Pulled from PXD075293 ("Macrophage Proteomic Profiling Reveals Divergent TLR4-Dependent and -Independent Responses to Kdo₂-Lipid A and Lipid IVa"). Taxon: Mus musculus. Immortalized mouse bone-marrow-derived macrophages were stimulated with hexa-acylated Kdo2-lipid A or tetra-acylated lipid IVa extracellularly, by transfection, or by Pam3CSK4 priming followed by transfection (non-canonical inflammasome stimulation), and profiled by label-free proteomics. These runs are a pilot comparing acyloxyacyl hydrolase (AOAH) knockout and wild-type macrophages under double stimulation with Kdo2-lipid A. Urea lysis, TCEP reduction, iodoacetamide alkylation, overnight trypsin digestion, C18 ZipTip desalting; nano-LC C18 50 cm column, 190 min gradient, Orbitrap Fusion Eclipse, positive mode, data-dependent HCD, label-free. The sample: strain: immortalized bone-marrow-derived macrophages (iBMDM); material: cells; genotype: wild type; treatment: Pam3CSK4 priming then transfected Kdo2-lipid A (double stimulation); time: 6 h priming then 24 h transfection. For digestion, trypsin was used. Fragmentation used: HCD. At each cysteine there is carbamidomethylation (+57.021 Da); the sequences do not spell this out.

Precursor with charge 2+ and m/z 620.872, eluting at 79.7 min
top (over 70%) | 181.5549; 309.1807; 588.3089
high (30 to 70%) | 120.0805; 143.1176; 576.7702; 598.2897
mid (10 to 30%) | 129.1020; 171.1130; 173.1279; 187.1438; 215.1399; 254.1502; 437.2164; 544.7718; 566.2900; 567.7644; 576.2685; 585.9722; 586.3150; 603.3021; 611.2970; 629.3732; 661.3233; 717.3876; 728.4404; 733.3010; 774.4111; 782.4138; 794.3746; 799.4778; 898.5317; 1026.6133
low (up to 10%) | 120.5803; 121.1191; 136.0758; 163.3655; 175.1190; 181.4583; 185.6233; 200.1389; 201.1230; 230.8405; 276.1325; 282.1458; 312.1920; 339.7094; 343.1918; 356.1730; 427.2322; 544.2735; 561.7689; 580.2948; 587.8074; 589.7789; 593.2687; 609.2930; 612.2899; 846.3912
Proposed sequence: TLGAVAVGQLGVR [strong, 90%]
Modified residues: none | Molecular formula: C54H97N17O16 | Theoretical neutral mass: 1239.7299 Da | Matched intensity: 14% | Backbone bonds with an ion: 6 of 12 | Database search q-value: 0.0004 | Source protein: WD repeat- and FYVE domain-containing protein 4 (Wdfy4, E9Q2M9)
Fragment ions: 175.1190: y1+ | 187.1438: a2+ | 215.1399: b2+ | 254.1502: b3-H2O+ | 343.1918: b4+ | 629.3732: y6+ | 728.4404: y7+ | 799.4778: y8+ | 898.5317: y9+ | 1026.6133: y11+